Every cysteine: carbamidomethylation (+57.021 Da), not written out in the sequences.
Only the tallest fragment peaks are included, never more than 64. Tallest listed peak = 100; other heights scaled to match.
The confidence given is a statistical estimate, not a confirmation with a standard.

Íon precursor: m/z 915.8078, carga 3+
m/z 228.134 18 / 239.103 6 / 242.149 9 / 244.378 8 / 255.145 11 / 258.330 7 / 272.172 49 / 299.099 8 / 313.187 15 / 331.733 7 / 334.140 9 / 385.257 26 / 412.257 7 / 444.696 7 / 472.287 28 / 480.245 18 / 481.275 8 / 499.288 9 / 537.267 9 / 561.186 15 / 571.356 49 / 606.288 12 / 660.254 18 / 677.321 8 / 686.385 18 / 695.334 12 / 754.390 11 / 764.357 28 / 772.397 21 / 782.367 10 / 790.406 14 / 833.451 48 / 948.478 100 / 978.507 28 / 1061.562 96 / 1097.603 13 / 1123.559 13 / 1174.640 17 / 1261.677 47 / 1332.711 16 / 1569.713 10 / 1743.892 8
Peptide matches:
- VAGLASFGSPPLGDGSASLIDFDVSLPR 99%
Modifications: none | Molecular formula: C123H193N31O40 | Backbone bonds with an ion: 16 of 27 | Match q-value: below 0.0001 | Protein: Dynein heavy chain, cytoplasmic (CTHT_0038920, G0S3U5) | Protein positions: 2593-2620 | Organism: Chaetomium thermophilum | Precursor neutral mass: 2744.402 Da | Residues whose order the peaks leave open: V1-G3, L4-A5, F7-S9, P10-L12, G13-S16, P27-R28
Labelled peaks: 272.172 -> y2 +PR; 385.257 -> y3 +L; 472.287 -> y4 +S; 571.356 -> y5 +V; 686.385 -> y6 +D; 833.451 -> y7 +F; 948.478 -> y8 +D; 1061.562 -> y9 +I; 1174.640 -> y10 +L; 1261.677 -> y11 +S; 1332.711 -> y12 +A; 978.507 -> y19²⁺; 228.134 -> b3 +VAG; 412.257 -> b5 +LA; 499.288 -> b6 +S; 790.406 -> b9 +FGS; 1097.603 -> b12 +PPL; 255.145 -> y2-NH3; 1743.892 -> y17-H2O; 481.275 -> b6-H2O; 772.397 -> b9-H2O; 242.149 -> internal AGL; 313.187 -> internal AGLA; 480.245 -> internal PPLGD; 537.267 -> internal PPLGDG

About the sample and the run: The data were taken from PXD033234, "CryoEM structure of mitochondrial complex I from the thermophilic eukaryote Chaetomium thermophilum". This one is from Thermochaetoides thermophila. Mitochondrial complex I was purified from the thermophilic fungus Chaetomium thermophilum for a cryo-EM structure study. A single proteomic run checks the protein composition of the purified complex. Conditions of this sample: material: purified mitochondrial complex I. Enzymatic digestion was performed using trypsin. Fragmentation by HCD; spectra measured on Orbitrap Fusion Lumos.